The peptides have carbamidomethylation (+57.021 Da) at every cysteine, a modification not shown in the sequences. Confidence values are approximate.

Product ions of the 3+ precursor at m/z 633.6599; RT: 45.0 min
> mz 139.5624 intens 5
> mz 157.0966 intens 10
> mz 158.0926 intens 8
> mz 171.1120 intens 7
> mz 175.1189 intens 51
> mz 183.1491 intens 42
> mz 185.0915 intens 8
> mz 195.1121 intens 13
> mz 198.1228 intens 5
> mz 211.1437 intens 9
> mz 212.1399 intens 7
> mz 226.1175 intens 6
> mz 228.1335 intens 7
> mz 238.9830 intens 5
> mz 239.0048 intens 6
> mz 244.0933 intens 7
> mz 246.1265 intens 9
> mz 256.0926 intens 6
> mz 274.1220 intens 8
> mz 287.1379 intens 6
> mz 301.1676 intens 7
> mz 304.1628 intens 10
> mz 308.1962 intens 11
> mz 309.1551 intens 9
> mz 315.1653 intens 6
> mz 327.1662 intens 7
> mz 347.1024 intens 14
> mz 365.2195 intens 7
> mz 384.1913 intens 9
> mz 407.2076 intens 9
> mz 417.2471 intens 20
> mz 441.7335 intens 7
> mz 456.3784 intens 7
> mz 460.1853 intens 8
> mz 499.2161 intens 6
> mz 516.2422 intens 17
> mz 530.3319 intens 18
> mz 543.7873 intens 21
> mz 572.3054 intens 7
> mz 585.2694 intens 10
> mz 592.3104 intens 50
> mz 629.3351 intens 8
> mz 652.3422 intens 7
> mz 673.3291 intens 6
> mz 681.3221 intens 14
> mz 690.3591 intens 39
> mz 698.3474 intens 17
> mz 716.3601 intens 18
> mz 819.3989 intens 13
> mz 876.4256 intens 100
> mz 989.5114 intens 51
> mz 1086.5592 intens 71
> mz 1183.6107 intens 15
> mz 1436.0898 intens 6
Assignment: GSKENLSPPLGECLLER
How sure: near certain, 99%
Bond coverage: 12 of 16; Order taken from the database: G1-N5
Annotated peaks: {"876.4256": "y(7)+", "1086.5592": "y(9)+", "989.5114": "y(8)+", "175.1189": "y(1)+", "592.3104": "y(10)++", "183.1491": "internal PL-CO", "690.3591": "y(5)+", "543.7873": "y(9)++", "417.2471": "y(3)+", "530.3319": "y(4)+", "716.3601": "b(7)+", "698.3474": "b(7)-H2O+", "516.2422": "b(5)+", "1183.6107": "y(10)+", "347.1024": "internal GEC", "195.1121": "internal PP", "819.3989": "y(6)+", "308.1962": "internal PPL", "157.0966": "internal SP-CO", "304.1628": "y(2)+", "246.1265": "internal CL-CO", "407.2076": "b(8)++", "384.1913": "b(4)-H2O+", "211.1437": "internal PL", "158.0926": "y(1)-NH3+", "274.1220": "internal CL", "185.0915": "internal SP", "629.3351": "b(6)+", "460.1853": "internal LGEC", "171.1120": "internal LG", "365.2195": "internal PPLG", "244.0933": "internal EN", "228.1335": "internal NL", "499.2161": "b(5)-NH3+", "287.1379": "y(2)-NH3+", "315.1653": "b(6)++", "673.3291": "y(5)-NH3+"}

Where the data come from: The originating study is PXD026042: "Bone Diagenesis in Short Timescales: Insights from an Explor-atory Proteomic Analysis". Sampled organism(s): Rattus rattus. Conditions of this sample: material: limb bone; extract: acid-insoluble guanidine hydrochloride extract. The protein sample was treated with trypsin for digestion. The mass spectrometer was Q Exactive HF.